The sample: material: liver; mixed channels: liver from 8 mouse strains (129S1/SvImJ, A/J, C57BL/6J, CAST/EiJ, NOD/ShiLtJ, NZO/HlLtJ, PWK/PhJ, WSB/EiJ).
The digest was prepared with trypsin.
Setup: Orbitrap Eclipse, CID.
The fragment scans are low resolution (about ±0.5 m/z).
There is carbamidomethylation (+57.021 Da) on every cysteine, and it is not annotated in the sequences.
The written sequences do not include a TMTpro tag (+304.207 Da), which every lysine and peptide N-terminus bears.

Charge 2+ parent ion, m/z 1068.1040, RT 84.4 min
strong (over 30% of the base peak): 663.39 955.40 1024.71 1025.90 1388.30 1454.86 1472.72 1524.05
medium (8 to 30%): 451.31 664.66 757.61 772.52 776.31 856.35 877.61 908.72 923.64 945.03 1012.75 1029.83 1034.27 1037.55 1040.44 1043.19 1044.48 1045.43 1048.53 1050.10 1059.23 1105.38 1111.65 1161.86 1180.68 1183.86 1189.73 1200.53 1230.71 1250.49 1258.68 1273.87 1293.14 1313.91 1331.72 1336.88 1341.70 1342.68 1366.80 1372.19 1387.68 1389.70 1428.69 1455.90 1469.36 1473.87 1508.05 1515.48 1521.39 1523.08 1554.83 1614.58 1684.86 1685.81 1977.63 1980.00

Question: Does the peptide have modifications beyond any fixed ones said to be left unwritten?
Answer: No, none.

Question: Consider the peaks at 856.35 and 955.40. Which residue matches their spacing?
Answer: The interval measures 99.05 and matches valine (V), residue mass 99.07.

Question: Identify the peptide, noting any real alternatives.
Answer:
* EGHEVVGVFTIPDK | almost certain

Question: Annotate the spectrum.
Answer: y1 = 451.31, y3 = 663.39, b4 = 757.61, y4 = 776.31, b5 = 856.35, y5 = 877.61, b6 = 955.40, y6 = 1024.71, prec-H2O++ = 1059.23, b8 = 1111.65, y8 = 1180.68, a9 = 1230.71, b9 = 1258.68, a10 = 1331.72, b10-H2O = 1341.70, b10-H2O 13C = 1342.68, b11-H2O = 1454.86, b11-H2O 13C = 1455.90, b11 = 1472.72, b11 13C = 1473.87, y11 = 1508.05, b13 = 1684.86, b13 13C = 1685.81

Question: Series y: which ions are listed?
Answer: y1, y3, y4, y5, y6, y8 and y11.